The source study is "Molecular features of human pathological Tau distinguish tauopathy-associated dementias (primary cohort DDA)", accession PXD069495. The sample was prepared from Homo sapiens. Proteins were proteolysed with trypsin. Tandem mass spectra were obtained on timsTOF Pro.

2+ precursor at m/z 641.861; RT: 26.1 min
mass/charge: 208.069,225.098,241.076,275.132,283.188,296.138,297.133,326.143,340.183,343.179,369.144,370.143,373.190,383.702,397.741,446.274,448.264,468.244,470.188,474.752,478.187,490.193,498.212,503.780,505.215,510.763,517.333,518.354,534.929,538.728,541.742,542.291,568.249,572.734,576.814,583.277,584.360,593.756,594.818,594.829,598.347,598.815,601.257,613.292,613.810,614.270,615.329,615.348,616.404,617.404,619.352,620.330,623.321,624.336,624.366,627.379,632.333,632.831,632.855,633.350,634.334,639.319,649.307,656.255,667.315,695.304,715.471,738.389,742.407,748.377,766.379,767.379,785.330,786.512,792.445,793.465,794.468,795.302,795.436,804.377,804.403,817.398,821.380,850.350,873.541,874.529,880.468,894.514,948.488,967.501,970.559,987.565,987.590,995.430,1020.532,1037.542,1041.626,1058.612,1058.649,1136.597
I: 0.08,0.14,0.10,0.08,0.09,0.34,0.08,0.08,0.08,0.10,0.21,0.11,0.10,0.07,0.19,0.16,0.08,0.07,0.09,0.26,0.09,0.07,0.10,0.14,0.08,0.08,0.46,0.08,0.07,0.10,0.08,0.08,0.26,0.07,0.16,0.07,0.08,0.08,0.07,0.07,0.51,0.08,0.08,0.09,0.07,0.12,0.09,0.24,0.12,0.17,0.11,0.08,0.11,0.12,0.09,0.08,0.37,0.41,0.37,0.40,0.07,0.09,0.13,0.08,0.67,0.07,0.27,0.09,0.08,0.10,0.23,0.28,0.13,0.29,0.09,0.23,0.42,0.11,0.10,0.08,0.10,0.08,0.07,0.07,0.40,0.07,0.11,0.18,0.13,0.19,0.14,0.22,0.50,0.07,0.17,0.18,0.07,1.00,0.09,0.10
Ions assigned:
1058.612 y11
667.315 b7
598.347 y12^2
987.590 y10
517.333 y5
873.541 y9
633.350 precursor-NH3^2
632.855 precursor-H2O^2
296.138 b3
786.512 y8
715.471 y7
474.752 b10-H2O^2
568.249 b6
766.379 b8
1037.542 b11
970.559 y10-NH3
225.098 b2
948.488 b10-H2O
649.307 b7-H2O
616.404 y6
1136.597 b12
748.377 b8-H2O
738.389 a8
639.319 a7
510.763 b11-NH3^2
383.702 b8^2
Sequences that fit:
1) SHANSAVVLSAVK [99%]
Molecular formula: C55H95N17O18; Explained intensity: 46%; Cleavages seen: 10 of 12; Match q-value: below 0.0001; Precursor neutral mass: 1281.707 Da; Cleavage: one end was not made by the enzyme